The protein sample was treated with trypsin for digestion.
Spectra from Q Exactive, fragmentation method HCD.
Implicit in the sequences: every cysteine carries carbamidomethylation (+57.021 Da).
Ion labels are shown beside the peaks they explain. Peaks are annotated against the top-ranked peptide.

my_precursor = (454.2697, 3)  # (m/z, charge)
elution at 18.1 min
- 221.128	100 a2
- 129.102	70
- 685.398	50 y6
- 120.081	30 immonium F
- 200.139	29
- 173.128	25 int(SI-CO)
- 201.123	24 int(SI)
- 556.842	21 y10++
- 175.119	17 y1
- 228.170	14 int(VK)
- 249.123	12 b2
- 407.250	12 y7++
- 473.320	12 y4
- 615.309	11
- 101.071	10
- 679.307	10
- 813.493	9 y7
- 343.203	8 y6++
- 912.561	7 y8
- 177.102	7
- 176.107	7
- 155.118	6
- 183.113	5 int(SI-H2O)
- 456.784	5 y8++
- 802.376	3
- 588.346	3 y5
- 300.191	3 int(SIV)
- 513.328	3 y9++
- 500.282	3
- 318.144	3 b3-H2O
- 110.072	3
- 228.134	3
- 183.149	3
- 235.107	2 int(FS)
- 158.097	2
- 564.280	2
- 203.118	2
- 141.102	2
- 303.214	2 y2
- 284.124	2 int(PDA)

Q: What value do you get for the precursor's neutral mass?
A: The expression (m/z − 1.00728) × 3 evaluates to 1359.787 Da.

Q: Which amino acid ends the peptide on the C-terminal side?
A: Residue: arginine (R).

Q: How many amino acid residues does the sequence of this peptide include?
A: Peptide length = 12 residues.

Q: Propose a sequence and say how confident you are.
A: TFSIVKPDAVKR
Reliability: 0.99

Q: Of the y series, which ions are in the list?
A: y1, y2, y4, y5, y6, y7, y8, y9 and y10.

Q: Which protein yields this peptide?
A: Nucleoside diphosphate kinase (ndk, B6EGY3), residues 6 to 17.

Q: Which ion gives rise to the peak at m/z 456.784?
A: m/z 456.784: y8++, the last 8 residues (VKPDAVKR), charge 2+.

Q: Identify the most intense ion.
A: The identity of the m/z 221.128 peak is a2: the first 2 residues (TF), charge 1+, minus CO.